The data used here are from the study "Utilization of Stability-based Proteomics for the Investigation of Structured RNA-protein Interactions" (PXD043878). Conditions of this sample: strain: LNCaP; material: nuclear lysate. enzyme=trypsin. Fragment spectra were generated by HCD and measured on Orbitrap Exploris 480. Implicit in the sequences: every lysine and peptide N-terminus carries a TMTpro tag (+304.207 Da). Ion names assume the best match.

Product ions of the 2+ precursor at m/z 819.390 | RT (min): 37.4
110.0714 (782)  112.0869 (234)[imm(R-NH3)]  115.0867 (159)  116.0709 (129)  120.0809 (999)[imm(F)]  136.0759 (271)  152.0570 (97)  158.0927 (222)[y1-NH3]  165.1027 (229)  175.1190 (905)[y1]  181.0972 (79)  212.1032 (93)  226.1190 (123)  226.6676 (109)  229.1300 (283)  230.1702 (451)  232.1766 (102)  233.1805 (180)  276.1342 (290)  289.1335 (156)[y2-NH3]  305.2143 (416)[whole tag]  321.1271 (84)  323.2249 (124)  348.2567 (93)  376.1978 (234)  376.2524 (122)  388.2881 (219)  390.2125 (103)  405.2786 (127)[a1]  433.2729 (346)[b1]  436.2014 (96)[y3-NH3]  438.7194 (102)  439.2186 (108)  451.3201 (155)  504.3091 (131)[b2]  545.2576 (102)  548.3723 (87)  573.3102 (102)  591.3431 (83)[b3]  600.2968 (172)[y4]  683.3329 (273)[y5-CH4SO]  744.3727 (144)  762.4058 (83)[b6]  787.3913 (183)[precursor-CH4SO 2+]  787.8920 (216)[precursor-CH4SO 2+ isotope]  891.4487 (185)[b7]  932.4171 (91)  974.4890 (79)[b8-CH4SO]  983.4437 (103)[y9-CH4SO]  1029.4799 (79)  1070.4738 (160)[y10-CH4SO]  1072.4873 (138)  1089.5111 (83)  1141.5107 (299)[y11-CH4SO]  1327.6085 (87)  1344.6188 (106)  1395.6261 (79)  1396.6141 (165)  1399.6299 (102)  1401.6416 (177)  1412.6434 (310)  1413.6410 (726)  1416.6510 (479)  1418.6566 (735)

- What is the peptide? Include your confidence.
  QASGGGEM[Oxidation]FFMR
Certainty: almost certain, 99%
Other possibilities: nothing close

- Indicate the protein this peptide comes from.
  Transcription initiation factor TFIID subunit 1 (TAF1, P21675), residues 676 to 687.